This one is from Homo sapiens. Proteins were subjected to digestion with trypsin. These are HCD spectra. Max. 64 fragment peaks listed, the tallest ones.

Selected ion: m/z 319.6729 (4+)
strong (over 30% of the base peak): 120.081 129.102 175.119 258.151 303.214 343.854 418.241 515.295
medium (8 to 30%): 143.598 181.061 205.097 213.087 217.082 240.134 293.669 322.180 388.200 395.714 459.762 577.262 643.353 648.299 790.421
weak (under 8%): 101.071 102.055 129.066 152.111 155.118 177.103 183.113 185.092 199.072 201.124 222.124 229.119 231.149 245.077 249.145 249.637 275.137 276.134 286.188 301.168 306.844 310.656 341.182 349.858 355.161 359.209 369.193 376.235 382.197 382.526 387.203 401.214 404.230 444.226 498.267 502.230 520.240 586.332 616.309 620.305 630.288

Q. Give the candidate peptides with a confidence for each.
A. LDEKFGAPDKR 0.99

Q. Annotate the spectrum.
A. y4^2+ = 258.151, y2 = 303.214, y4 = 515.295, Imm-F = 120.081, y3 = 418.241, y1 = 175.119, y10^3+ = 388.200, y7^2+ = 395.714, int(DE-CO) = 217.082, y6 = 643.353, y8^2+ = 459.762, y6^2+ = 322.180, int(FG) = 205.097, y5^2+ = 293.669, y7 = 790.421, int(PD) = 213.087, y2-NH3^2+ = 143.598, int(DE) = 245.077, b2 = 229.119, Imm-E = 102.055, int(KFGA) = 404.230, y9^3+ = 349.858, a2 = 201.124, int(FGA) = 276.134, int(GA-CO) = 101.071, int(GA) = 129.066, y4-H2O^2+ = 249.145, y2^2+ = 152.111, y7-NH3^2+ = 387.203, y5 = 586.332, y2-NH3 = 286.188, y8^3+ = 306.844, y4-NH3 = 498.267, int(DEKF) = 520.240, y3-NH3 = 401.214, y4-NH3^2+ = 249.637, int(PD-CO) = 185.092, int(PDK) = 341.182, int(FG-CO) = 177.103

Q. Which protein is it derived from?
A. Protein PRRC2A (PRRC2A, P48634), residues 493 to 503.

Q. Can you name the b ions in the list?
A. b2.

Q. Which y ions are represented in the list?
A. y1, y2, y3, y4, y5, y6, y7, y8, y9 and y10.

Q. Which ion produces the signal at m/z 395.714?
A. It is y7^2+ at m/z 395.714: the last 7 residues (FGAPDKR), charge 2+.